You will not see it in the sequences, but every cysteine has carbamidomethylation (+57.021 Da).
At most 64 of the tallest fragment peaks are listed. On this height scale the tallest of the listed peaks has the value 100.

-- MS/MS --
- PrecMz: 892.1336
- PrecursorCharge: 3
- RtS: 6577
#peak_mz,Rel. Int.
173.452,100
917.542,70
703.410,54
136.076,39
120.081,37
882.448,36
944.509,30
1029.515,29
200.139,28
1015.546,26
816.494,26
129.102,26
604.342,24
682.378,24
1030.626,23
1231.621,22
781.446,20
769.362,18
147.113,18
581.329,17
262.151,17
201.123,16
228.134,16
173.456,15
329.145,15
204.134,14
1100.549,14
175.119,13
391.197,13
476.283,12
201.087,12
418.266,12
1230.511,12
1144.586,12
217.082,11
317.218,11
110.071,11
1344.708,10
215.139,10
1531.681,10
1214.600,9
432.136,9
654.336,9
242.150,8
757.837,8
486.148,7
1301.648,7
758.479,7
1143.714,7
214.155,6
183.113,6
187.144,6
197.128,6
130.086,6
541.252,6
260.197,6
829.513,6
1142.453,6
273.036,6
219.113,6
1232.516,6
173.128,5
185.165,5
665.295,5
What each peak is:
175.119 y1 +R
262.151 y2 +S
476.283 y4 +TL
604.342 y5 +Q
703.410 y6 +V
816.494 y7 +I
917.542 y8 +T
1030.626 y9 +L
1143.714 y10 +L
541.252 b4
654.336 b5 +L
769.362 b6 +D
882.448 b7 +L
1029.515 b8 +F
1100.549 b9 +A
1214.600 b10 +N
1531.681 b13 +SDD
944.509 y17-H2O^2+
757.837 b13-NH3^2+
173.128 int. LS-CO
183.113 int. LS-H2O
187.144 int. LT-CO
197.128 int. LT-H2O
200.139 int. VQ-CO
201.123 int. LS
215.139 int. LT
219.113 int. FA
228.134 int. VQ
432.136 int. NSDD
110.071 immonium H
120.081 immonium F
Best candidate: HQQFLDLFANSDDLLTIVQTLSR
Confidence: 0.99
Other possibilities: none
Theoretical neutral mass: 2673.3762 Da | Error: +1.0 ppm | Share of listed intensity explained: 53% | Cleavages seen: 16 of 22 | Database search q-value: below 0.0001 | Protein match: ModE-like regulatory protein (SMUL_2886, A0AA86AQT6) | Location: 95-117 | Precursor neutral mass: 2673.379 Da

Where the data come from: Organisms in this study: Sulfurospirillum multivorans and Sulfurospirillum cavolei NBRC 109482. Experimental condition: material: cells; extract: crude extract, short SDS gel cleanup. Protein digestion was performed with trypsin. Acquisition: HCD on Orbitrap Fusion.